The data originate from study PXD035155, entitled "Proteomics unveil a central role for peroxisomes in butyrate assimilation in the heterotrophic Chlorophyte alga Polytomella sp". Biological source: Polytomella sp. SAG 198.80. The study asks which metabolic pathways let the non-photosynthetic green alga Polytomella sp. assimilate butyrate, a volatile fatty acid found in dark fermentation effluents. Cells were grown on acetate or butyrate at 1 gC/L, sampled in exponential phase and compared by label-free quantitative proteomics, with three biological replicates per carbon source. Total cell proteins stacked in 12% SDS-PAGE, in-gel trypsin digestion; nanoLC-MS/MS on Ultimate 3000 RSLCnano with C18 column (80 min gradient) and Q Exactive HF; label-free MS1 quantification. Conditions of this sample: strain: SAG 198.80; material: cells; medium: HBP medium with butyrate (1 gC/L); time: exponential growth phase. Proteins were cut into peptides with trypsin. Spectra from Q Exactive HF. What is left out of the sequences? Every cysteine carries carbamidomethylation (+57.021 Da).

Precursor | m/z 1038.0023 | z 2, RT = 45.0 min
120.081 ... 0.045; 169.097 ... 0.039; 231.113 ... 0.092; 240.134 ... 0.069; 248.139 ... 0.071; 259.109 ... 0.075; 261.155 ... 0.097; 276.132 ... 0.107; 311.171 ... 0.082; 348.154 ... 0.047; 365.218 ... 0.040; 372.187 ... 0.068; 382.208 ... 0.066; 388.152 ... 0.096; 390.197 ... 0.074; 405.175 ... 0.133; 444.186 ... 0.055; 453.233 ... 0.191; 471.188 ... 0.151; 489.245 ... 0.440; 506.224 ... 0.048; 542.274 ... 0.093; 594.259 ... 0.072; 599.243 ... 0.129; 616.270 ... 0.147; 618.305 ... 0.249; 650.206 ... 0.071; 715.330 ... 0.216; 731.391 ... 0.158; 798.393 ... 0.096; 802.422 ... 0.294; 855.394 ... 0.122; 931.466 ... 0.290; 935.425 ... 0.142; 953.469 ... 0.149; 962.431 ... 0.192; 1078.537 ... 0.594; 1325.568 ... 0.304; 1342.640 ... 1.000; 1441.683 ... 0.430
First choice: QFETQVTYFEALEVENK (secure)
Modified residues: none
Chemical formula: C94H139N21O32
Theoretical neutral mass: 2073.9895 Da
Precursor error: +0.3 ppm
Share of listed intensity explained: 56%
Protein: Uncharacterized protein (PPAR00522_LOCUS5921, A0A7S0YCV1)
Residues: 195-211
Observed mass: 2073.990 Da
Peak labels:
120.081 ... 0.045 imm(F); 169.097 ... 0.039 unassigned; 231.113 ... 0.092 unassigned; 240.134 ... 0.069 unassigned; 248.139 ... 0.071 a2; 259.109 ... 0.075 b2-NH3; 261.155 ... 0.097 y2; 276.132 ... 0.107 b2; 311.171 ... 0.082 unassigned; 348.154 ... 0.047 int(FEA); 365.218 ... 0.040 unassigned; 372.187 ... 0.068 y3-H2O; 382.208 ... 0.066 unassigned; 388.152 ... 0.096 b3-NH3; 390.197 ... 0.074 y3; 405.175 ... 0.133 b3; 444.186 ... 0.055 unassigned; 453.233 ... 0.191 unassigned; 471.188 ... 0.151 unassigned; 489.245 ... 0.440 unassigned; 506.224 ... 0.048 b4; 542.274 ... 0.093 unassigned; 594.259 ... 0.072 unassigned; 599.243 ... 0.129 unassigned; 616.270 ... 0.147 b5-H2O; 618.305 ... 0.249 y5; 650.206 ... 0.071 unassigned; 715.330 ... 0.216 b6-H2O; 731.391 ... 0.158 y6; 798.393 ... 0.096 unassigned; 802.422 ... 0.294 y7; 855.394 ... 0.122 unassigned; 931.466 ... 0.290 y8; 935.425 ... 0.142 unassigned; 953.469 ... 0.149 unassigned; 962.431 ... 0.192 unassigned; 1078.537 ... 0.594 y9; 1325.568 ... 0.304 unassigned; 1342.640 ... 1.000 y11; 1441.683 ... 0.430 unassigned